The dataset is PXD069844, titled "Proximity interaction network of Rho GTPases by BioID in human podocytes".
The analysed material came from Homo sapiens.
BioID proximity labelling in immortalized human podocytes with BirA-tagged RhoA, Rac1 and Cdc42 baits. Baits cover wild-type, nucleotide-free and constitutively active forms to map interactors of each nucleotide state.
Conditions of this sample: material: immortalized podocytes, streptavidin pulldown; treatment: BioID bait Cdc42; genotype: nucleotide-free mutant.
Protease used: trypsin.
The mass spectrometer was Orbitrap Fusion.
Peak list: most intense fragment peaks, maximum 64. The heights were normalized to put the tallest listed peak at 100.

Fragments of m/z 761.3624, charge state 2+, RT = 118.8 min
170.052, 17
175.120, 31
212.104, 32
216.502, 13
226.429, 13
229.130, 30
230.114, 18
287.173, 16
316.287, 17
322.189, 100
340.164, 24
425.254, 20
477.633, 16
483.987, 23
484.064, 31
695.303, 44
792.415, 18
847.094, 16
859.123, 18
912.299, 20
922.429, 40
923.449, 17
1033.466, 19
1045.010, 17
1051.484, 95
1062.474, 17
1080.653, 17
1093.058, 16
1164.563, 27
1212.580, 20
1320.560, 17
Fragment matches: y1 175.120 | y2 322.189 | y5 695.303 | y7 922.429 | y9 1164.563 | b3 230.114 | y8-H2O 1033.466 | b3-H2O 212.104 | b4-H2O 340.164
Interpretation: AGTQIENIEEDFR 99%
PTMs: none; Calculated monoisotopic mass: 1520.7107 Da; Mass error: -0.3 ppm; Share of listed intensity explained: 41%; Cleavages seen: 6 of 12; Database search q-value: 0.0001; Order not fixed by the main ion series: A1-T3, I5-E6, N7-I8, E9-D11